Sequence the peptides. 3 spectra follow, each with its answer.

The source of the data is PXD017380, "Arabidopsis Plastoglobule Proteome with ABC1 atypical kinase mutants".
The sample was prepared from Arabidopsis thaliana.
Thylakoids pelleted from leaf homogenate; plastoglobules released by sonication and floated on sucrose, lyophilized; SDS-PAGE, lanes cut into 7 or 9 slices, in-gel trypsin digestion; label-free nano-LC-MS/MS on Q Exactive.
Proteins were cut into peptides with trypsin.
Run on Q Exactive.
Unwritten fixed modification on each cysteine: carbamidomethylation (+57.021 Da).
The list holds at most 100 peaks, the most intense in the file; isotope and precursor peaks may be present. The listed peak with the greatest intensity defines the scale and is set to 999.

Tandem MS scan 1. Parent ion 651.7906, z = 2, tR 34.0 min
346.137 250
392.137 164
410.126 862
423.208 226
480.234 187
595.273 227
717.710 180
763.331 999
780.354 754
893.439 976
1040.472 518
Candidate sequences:
1. DFM(ox)IQGGDFEK 0.90
PTMs: oxidation on M3
Error: +5.2 ppm
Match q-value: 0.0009
Organism: Arabidopsis thaliana
Assigned peaks: 595.273 [y5]; 780.354 [y7]; 893.439 [y8]; 1040.472 [y9]; 763.331 [y7-NH3]; 346.137 [b3-CH4SO]

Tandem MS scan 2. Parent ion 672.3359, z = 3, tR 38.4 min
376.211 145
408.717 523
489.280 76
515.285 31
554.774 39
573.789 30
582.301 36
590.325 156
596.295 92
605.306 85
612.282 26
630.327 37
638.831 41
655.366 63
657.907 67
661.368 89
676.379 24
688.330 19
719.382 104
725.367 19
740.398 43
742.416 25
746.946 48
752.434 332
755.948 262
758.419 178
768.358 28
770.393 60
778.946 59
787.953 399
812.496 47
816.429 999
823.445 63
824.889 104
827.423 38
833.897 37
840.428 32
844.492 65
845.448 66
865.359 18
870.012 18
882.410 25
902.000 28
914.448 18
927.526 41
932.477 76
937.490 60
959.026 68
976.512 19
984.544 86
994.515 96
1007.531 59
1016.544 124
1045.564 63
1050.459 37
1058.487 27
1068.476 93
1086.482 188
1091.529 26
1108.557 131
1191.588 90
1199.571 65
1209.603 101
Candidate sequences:
1. GWDQGILGSDGIPPM(ox)LTGGK 0.90
PTMs: oxidation on M15
Error: +1.4 ppm
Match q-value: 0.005
Assigned peaks: 719.382 [y7]; 816.429 [y8]; 408.717 [y8^2]; 770.393 [b7]; 914.448 [b9]; 1086.482 [b11]; 1199.571 [b12]; 605.306 [y6-NH3]; 752.434 [y8-CH4SO]; 1068.476 [b11-H2O]; 1058.487 [a11]

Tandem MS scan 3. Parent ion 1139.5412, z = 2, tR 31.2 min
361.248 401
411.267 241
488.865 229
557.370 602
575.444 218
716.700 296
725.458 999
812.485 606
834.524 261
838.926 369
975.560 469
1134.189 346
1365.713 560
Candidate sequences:
1. VGDGDTGPNTGGM(ox)GAYSPAPVLTK 0.90
PTMs: oxidation on M13
Error: +4.2 ppm
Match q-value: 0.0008
Assigned peaks: 361.248 [y3]; 557.370 [y5]; 725.458 [y7]; 975.560 [y9]; 838.926 [y17^2]